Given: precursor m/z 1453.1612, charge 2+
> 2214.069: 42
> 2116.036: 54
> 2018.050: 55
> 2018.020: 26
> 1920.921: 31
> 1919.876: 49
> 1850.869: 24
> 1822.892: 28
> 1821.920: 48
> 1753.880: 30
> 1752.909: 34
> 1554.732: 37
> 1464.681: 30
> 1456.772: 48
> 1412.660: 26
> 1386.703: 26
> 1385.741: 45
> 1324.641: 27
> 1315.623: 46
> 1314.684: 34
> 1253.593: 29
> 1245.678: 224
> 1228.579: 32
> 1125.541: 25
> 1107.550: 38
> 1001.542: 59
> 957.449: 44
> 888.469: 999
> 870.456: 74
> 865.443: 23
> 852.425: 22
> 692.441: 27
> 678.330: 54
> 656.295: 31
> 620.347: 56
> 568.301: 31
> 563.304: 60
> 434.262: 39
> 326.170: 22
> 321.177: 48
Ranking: {"VSTTTDSPVS(ph)PAQAAS(ph)PFIPLDELSSK": "tentative", "VSTTTDS(ph)PVSPAQAAS(ph)PFIPLDELSSK": "speculative", "VS(ph)TTTDSPVSPAQAAS(ph)PFIPLDELSSK": "speculative"}
Species: Homo sapiens | Neutral mass: 2904.308 Da
Peaks accounted for (best match): 321.177 -> y3; 434.262 -> y4; 563.304 -> y5; 678.330 -> y6; 888.469 -> y8; 1001.542 -> y9; 1245.678 -> y11; 1412.660 -> y12; 1554.732 -> y14; 1850.869 -> y17; 870.456 -> y8-H2O; 1314.684 -> y12-H3PO4; 1385.741 -> y13-H3PO4; 1456.772 -> y14-H3PO4; 1752.909 -> y17-H3PO4; 2116.036 -> y20-H3PO4; 957.449 -> b10-H3PO4; 1125.541 -> b12-H3PO4; 1253.593 -> b13-H3PO4; 1324.641 -> b14-H3PO4; 1919.876 -> b19-H3PO4; 326.170 -> int(PLD); 568.301 -> int(PLDEL)

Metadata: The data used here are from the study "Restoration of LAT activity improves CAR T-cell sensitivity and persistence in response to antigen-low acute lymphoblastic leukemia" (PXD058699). The sample analysed here came from Homo sapiens. Protein digestion was performed with trypsin. The experiment used Q Exactive HF-X as its mass spectrometer. Multiply charged fragments may be listed at their singly charged m/z, since the data were charge-deconvoluted.